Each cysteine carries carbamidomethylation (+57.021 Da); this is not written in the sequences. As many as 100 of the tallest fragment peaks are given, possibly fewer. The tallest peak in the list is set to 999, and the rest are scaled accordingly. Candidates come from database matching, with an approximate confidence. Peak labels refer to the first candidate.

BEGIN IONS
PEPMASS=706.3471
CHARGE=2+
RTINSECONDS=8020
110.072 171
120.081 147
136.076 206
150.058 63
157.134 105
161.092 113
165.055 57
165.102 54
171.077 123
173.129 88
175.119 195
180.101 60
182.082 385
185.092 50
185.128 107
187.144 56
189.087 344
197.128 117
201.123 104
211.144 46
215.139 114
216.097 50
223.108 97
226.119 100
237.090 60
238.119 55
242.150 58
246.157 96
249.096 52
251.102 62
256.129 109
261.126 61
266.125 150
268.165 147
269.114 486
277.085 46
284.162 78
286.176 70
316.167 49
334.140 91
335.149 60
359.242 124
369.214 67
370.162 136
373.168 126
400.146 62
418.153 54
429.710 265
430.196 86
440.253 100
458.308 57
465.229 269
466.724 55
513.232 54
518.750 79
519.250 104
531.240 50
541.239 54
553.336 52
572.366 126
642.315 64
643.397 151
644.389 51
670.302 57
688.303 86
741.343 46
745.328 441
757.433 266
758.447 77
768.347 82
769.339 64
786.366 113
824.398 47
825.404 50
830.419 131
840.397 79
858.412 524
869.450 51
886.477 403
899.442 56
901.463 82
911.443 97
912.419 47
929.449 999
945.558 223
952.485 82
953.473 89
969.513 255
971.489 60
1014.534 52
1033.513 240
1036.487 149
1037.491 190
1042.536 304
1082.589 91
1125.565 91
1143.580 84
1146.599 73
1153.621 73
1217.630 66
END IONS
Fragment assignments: 182.082 (y1); 269.114 (y2); 370.162 (y3); 266.125 (b2); 541.239 (b5); 688.303 (b6); 745.328 (b7); 373.168 (b7^2); 858.412 (b8); 429.710 (b8^2); 929.449 (b9); 465.229 (b9^2); 1042.536 (b10); 1143.580 (b11); 251.102 (y2-H2O); 249.096 (b2-NH3); 335.149 (b3-H2O); 670.302 (b6-H2O); 840.397 (b8-H2O); 911.443 (b9-H2O); 912.419 (b9-NH3); 1125.565 (b11-H2O); 830.419 (a8); 1014.534 (a10); 157.134 (int LA-CO); 161.092 (int ST-CO); 171.077 (int ST-H2O); 185.128 (int LA); 187.144 (int LT-CO); 189.087 (int ST); 197.128 (int LT-H2O); 215.139 (int LT); 216.097 (int QS); 242.150 (int GLA); 268.165 (int ALT-H2O); 286.176 (int ALT); 110.072 (imm(H)); 120.081 (imm(F)); 136.076 (imm(Y))
Leading candidate: HQSTSFGLALTSY
Probability: 99%
Modifications: none
Molecular formula: C63H94N16O21
Monoisotopic mass: 1410.6779 Da
Share of listed intensity explained: 54%
Bonds covered: 9 of 12
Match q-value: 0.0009
Source protein: Presequence protease, mitochondrial (PITRM1, A0A8V0XRX1)
Taxon: Gallus gallus
Neutral mass: 1410.680 Da
Order not shown by the fragments: H1-Q2, S3-S5

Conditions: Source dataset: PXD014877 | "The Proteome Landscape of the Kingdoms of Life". The digest was prepared with trypsin. Acquisition details: instrument Q Exactive, fragmentation HCD.